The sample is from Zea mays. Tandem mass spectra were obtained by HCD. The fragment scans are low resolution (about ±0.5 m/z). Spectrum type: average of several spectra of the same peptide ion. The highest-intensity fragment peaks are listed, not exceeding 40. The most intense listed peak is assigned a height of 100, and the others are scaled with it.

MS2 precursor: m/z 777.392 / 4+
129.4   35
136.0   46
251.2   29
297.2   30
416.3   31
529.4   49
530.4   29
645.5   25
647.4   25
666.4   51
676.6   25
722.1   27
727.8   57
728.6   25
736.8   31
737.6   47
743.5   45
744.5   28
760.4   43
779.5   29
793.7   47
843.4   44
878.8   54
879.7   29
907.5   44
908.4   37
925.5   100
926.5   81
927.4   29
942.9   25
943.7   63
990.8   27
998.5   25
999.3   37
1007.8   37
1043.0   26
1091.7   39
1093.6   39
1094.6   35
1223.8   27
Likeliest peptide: EGPDHELFPAQEAVLHIQ(deam)THIVDLGPDK - about even; EGPDHELFPAQ(deam)EAVLHIQTHIVDLGPDK - less likely
The fragments leave the site open.
Identified fragments (best match):
ion	m/z
b8	925.5
y17++	943.7
y16++	878.8
y5	529.4
y13++	737.6
y7	743.5
y15++	843.4
b8-H2O	907.5
b10	1093.6
y20++	1091.7
y18++	1007.8
y10	1094.6
y4	416.3
y7 iso1	744.5
y11	1223.8
y19++	1043.0
b6-H2O	647.4
b17++	942.9